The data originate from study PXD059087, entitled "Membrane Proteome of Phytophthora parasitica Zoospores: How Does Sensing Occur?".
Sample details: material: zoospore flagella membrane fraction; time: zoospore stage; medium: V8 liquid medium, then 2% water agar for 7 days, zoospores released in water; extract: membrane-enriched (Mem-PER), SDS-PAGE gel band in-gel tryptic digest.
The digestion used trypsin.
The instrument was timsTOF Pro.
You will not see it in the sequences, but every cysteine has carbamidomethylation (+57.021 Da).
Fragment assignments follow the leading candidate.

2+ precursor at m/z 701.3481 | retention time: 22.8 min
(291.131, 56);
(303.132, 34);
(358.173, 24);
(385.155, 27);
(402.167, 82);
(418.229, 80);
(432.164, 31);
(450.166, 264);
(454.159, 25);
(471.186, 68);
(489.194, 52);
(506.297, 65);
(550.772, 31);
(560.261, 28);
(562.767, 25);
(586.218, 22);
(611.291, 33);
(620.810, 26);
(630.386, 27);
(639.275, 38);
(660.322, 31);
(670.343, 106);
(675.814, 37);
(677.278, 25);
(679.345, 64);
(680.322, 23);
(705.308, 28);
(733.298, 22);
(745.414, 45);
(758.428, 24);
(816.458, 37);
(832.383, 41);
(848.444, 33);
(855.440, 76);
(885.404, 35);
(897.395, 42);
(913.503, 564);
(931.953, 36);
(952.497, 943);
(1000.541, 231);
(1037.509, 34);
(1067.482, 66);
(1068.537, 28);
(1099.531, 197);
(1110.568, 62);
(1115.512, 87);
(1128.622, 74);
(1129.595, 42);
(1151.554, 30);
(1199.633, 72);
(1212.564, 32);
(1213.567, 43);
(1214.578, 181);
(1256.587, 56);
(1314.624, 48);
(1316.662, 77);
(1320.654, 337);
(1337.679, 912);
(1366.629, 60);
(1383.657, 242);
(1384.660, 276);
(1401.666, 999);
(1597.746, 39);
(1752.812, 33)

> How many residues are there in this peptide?
14 residues in total.

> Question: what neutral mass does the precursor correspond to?
Result 1400.682 Da; calc: (m/z − 1.00728) × 2.

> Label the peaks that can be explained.
402.167 b4 | 418.229 y4 | 471.186 b5-18 | 489.194 b5 | 620.810 y12-17^2 | 630.386 y6 | 639.275 b7-18 | 745.414 y7 | 816.458 y8 | 885.404 b9 | 913.503 y9 | 1000.541 y10 | 1110.568 y11-18

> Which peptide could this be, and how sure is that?
SGEQSPADIVGDVK 99%

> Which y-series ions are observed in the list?
y4, y6, y7, y8, y9 and y10.

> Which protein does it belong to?
ribose-phosphate diphosphokinase (L914_06408, W2H2Q6), residues 348 to 361; the same sequence is also encoded elsewhere (other genes: 1).